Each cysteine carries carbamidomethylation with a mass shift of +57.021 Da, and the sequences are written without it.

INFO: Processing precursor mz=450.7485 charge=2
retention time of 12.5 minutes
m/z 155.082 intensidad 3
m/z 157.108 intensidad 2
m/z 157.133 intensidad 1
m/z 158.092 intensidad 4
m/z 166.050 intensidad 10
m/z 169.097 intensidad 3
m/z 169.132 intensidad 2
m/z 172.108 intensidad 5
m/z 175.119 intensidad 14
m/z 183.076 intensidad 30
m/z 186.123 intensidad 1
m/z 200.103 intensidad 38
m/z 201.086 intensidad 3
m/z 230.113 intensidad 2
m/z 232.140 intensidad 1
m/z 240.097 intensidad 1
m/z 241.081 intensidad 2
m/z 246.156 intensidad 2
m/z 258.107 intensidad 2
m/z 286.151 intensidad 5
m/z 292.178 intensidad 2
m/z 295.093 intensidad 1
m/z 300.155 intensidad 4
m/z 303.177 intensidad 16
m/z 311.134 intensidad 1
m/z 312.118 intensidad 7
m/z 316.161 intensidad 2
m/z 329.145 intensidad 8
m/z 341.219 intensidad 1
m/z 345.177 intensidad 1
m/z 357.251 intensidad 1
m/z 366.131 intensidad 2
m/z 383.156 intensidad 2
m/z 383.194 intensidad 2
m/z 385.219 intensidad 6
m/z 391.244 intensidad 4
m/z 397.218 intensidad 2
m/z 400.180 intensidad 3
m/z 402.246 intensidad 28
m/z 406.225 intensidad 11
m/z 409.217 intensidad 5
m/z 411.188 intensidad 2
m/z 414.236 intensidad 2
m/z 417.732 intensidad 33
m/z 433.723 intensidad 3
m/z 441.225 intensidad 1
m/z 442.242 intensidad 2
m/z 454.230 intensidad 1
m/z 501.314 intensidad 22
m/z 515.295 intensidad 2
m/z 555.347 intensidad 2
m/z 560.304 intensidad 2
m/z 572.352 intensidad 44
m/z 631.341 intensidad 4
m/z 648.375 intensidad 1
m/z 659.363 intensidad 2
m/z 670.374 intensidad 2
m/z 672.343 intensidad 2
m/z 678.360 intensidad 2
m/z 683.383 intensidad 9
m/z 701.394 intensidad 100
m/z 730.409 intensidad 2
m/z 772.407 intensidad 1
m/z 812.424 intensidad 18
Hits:
1. AQEAVVGAR (confident)
Modified residues: none
Chemical formula: C37H65N13O13
Precursor error: -0.0 ppm
Matched intensity: 77%
Bonds covered: 7 of 8
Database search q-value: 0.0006
Observed mass: 899.482 Da
Peak annotations:
y1-H2O	157.108
y1-NH3	158.092
a2	172.108
y1	175.119
b2-NH3	183.076
b2	200.103
int EA	201.086
int QE-CO	230.113
int QE-H2O	240.097
y2	246.156
int QE	258.107
y3-NH3	286.151
int EAV	300.155
y3	303.177
b3-H2O	311.134
b3-NH3	312.118
b3	329.145
b4-NH3	383.156
y4-NH3	385.219
b4	400.180
y4	402.246
y8-H2O++	406.225
y5	501.314
y6	572.352
y7-H2O	683.383
y7	701.394
y8-NH3	812.424

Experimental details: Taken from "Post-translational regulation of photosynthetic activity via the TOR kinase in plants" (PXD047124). The sample material stems from Nicotiana benthamiana. Conditions of this sample: material: leaf; treatment: biotin labelling; time: 2 h; extract: streptavidin enrichment of biotinylated proteins. Protease used: trypsin. Peptides were fragmented with HCD and the spectra were recorded on Q Exactive.